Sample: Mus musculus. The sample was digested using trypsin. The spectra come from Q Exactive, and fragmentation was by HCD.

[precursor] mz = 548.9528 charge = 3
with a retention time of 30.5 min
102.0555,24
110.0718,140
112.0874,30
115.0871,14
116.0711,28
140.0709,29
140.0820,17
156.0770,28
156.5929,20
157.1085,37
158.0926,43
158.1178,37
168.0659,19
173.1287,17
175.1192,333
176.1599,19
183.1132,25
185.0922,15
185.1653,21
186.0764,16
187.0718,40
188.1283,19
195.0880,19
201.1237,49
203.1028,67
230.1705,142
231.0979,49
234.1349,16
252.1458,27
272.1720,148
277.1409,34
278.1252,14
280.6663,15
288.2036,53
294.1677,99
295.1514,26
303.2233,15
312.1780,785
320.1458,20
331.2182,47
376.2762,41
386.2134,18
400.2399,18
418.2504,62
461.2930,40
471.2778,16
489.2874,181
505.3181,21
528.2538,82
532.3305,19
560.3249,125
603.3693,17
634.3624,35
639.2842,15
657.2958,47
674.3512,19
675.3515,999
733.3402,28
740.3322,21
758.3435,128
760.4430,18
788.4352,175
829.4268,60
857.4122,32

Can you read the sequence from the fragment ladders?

Precursor m/z = 548.9528, charge = 3+, neutral mass = 1643.837 Da.

The y series goes from the C-terminus, and its starting value is water plus a proton (19.018):
y1 175.1192: +156.1014 = R
y2 312.1780: +137.0588 = H
y4 528.2538: +216.0758 = a gap, perhaps D + T, or E + S
y5 657.2958: +129.0420 = E
y6 758.3435: +101.0477 = T
y7 857.4122: +99.0687 = V
What remains between the final y ion and the whole peptide (MH+)? 787.43 = an unassigned stretch

b ladder, starting at 1.007 for a proton, read from the N-terminus:
b1 331.2182: +330.2109 = T with the terminal +229.16
b2 418.2504: +87.0322 = S
b3 489.2874: +71.0370 = A
b4 560.3249: +71.0375 = A
b5 675.3515: +115.0266 = D
b6 788.4352: +113.0837 = L/I

These singly charged ions give only part of the sequence: (+229.16)-TSAADLVTE[216.0758 Da]HR. L stands for leucine or isoleucine, which have the same mass.

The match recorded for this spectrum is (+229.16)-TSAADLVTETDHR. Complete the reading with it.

Gap 216.0758 -> TD (216.075)
Calculated mass 1643.832 Da; observed 1643.837 Da.

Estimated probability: 99%
Annotated peaks:
- 675.3515: b(5)
- 312.1780: y(2)
- 175.1192: y(1)
- 489.2874: b(3)
- 788.4352: b(6)
- 230.1705: intact tag
- 110.0718: H immonium
- 758.3435: y(6)
- 560.3249: b(4)
- 294.1677: y(2)-H2O
- 528.2538: y(4)
- 203.1028: internal TE-CO
- 418.2504: b(2)
- 231.0979: internal TE
- 201.1237: internal VT
- 331.2182: b(1)
- 657.2958: y(5)
- 158.0926: y(1)-NH3
- 187.0718: internal AD
- 461.2930: a(3)
- 157.1085: y(1)-H2O
- 857.4122: y(7)
- 112.0874: R-NH3 immonium
- 295.1514: y(2)-NH3
- 183.1132: internal VT-H2O
- 102.0555: E immonium
- 740.3322: y(6)-H2O
- 156.5929: y(2)²⁺
- 320.1458: y(5)-H2O²⁺
- 532.3305: a(4)
- 400.2399: b(2)-H2O
- 760.4430: a(6)
- 173.1287: internal VT-CO
- 471.2778: b(3)-H2O
- 639.2842: y(5)-H2O
- 303.2233: a(1)